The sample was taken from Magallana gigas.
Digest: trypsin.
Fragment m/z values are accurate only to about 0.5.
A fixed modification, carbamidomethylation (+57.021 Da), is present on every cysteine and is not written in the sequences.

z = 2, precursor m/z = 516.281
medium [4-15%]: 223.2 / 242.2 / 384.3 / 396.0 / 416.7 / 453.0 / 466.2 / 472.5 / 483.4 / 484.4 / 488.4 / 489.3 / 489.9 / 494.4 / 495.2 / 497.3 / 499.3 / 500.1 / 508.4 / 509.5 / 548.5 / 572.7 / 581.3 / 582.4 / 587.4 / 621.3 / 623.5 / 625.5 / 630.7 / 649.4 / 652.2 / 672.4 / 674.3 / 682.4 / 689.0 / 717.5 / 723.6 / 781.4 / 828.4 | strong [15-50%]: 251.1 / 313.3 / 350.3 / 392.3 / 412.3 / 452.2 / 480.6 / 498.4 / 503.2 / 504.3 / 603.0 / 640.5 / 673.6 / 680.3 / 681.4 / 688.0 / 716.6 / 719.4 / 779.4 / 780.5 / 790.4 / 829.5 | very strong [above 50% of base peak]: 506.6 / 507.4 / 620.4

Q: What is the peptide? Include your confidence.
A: GAIAVVENMK
Chance of being right: 99%
Also possible: none

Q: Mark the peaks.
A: 242.2: b(3) | 313.3: b(4) | 384.3: a(5) | 392.3: y(3) | 396.0: y(7)^2 | 412.3: b(5) | 494.4: b(6)-NH3 | 507.4: precursor-H2O^2 | 620.4: y(5) | 621.3: y(5)+i | 640.5: b(7) | 719.4: y(6) | 790.4: y(7)

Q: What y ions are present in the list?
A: y3, y5, y6 and y7.

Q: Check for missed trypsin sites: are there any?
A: No.

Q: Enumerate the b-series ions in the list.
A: b3, b4, b5 and b7.